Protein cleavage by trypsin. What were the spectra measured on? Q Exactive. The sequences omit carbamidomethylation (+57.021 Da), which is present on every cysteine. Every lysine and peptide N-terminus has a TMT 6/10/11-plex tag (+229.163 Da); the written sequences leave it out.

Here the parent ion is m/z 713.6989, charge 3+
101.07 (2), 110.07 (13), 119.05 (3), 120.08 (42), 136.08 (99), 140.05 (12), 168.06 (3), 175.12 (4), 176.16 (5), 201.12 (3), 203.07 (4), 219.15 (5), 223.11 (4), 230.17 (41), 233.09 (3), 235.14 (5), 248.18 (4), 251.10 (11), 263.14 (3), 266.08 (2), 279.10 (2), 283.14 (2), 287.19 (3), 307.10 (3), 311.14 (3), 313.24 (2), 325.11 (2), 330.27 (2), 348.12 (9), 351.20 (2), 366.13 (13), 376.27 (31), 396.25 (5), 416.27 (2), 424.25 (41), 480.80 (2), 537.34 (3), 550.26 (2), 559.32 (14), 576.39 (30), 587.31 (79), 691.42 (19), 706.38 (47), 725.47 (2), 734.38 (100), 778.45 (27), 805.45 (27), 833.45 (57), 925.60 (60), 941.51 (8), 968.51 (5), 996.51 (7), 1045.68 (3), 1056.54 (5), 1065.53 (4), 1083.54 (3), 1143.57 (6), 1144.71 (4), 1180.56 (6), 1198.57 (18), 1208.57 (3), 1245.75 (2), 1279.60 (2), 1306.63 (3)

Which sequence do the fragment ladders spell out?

The precursor has m/z 713.6989 and charge 3+, which gives a neutral mass of 2138.075 Da.

y series, read from the C-terminus, starting from water plus a proton (19.018):
y1 376.27: +357.25 = K(+229.16)
y3 576.39: +200.12 = a gap that may be L/I + S, or T + V (this step gives no order)
y4 691.42: +115.03 = D
y5 778.45: +87.03 = S
y6 941.51: +163.06 = Y
y7 1056.54: +115.03 = D
y8 1143.57: +87.03 = S
y9 1306.63: +163.06 = Y
Taking the last y ion from MH+ leaves 832.45 = residues left unassigned

b ladder, starting at 1.007 for a proton, read from the N-terminus:
b1 287.19: +286.18 = G with the terminal +229.16
b2 424.25: +137.06 = H
b3 587.31: +163.06 = Y
b4 734.38: +147.07 = F
b5 833.45: +99.07 = V
b6 996.51: +163.06 = Y
b7 1083.54: +87.03 = S
b8 1198.57: +115.03 = D

Result: GHYFVYSDYSD<200.12>K, incomplete where a mass is shown.

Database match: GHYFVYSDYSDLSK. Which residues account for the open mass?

The gap of 200.12 is LS, calculated 200.116.
Total: 2138.073 Da calculated, 2138.075 Da from the precursor.

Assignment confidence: 99%
Assignments: 376.27 (y1 +K), 576.39 (y3 +LS), 691.42 (y4 +D), 778.45 (y5 +S), 941.51 (y6 +Y), 1056.54 (y7 +D), 1143.57 (y8 +S), 1306.63 (y9 +Y), 287.19 (b1 +G), 424.25 (b2 +H), 587.31 (b3 +Y), 734.38 (b4 +F), 833.45 (b5 +V), 996.51 (b6 +Y), 1083.54 (b7 +S), 1198.57 (b8 +D), 1065.53 (b7-H2O), 1180.56 (b8-H2O), 396.25 (a2), 559.32 (a3), 706.38 (a4), 805.45 (a5), 968.51 (a6), 201.12 (internal LS), 203.07 (internal SD), 223.11 (internal YS-CO), 233.09 (internal YS-H2O), 235.14 (internal VY-CO), 251.10 (internal YS), 263.14 (internal VY), 279.10 (internal DY), 283.14 (internal YF-CO), 311.14 (internal YF), 348.12 (internal YSD-H2O), 366.13 (internal YSD), 110.07 (immonium H), 120.08 (immonium F), 136.08 (immonium Y), 230.17 (whole tag)